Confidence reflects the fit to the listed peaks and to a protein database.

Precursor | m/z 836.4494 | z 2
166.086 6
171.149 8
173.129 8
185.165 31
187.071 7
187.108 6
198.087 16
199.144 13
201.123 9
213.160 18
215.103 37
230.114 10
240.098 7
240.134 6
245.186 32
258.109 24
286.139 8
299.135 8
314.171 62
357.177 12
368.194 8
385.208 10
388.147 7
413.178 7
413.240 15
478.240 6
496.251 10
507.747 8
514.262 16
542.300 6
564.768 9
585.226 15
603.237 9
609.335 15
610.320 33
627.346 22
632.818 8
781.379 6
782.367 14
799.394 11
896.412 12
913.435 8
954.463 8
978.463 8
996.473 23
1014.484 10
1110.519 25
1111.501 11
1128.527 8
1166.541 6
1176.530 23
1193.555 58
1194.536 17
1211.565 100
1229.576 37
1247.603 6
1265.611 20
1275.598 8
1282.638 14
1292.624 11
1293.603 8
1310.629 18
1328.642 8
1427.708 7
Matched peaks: y2+ +IL at 245.19, b2+ +QE at 258.11, b4+ +KQ at 514.26, b5+ +I at 627.35, b7+ +GD at 799.39, b8+ +N at 913.44, b9+ +T at 1014.48, b9++ at 507.75, b10+ +N at 1128.53, b10++ at 564.77, b11+ +T at 1229.58, b12+ +V at 1328.64, b13+ +V at 1427.71, b2-H2O+ at 240.10, b3-H2O+ at 368.19, b4-H2O+ at 496.25, b5-H2O+ at 609.34, b5-NH3+ at 610.32, b7-H2O+ at 781.38, b7-NH3+ at 782.37, b8-NH3+ at 896.41, b9-H2O+ at 996.47, b10-H2O+ at 1110.52, b10-NH3+ at 1111.50, b11-H2O+ at 1211.57, b12-H2O+ at 1310.63, a2+ at 230.11, internal VV-CO at 171.15, internal TV-CO at 173.13, internal VI-CO at 185.17, internal VV at 199.14, internal TV at 201.12, internal VI at 213.16, internal IGD at 286.14, internal GDNT at 388.15
Sequence: QEKQIGDNTNTVVIL
Assignment confidence: very strong
Alternative assignments: none close
Theoretical neutral mass: 1670.8839 Da
Mass error: +0.2 ppm
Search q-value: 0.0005
Organism: Caenorhabditis elegans
Measured neutral mass: 1670.884 Da
Residues whose order the peaks leave open: Q1-E2, K3-Q4, G6-D7

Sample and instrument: The biological source of the sample is Caenorhabditis elegans. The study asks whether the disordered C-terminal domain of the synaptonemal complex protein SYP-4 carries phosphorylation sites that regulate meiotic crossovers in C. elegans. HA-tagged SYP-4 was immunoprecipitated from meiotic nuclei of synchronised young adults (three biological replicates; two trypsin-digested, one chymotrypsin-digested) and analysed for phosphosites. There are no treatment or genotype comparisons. Meiotic nuclei isolated from young adults; anti-HA immunoprecipitation of SYP-4::HA, SDS-PAGE, in-gel trypsin or chymotrypsin digestion; nanoLC C18 (HSS T3) coupled to Orbitrap Fusion Lumos, positive mode, data-dependent MS/MS; Mascot search with phospho (STY). Conditions of this sample: strain: syp-4::ha(ie29); gfp::cosa-1(meIs8); genotype: HA-tagged SYP-4, GFP-tagged COSA-1; material: meiotic nuclei from germline; time: young adult (48 hours after L1); medium: peptone-enriched nematode growth medium with E. coli OP50; treatment: bait: anti-HA antibody (SYP-4::HA); extract: anti-HA immunoprecipitation, in-gel digestion. Peptides were generated by digestion with chymotrypsin.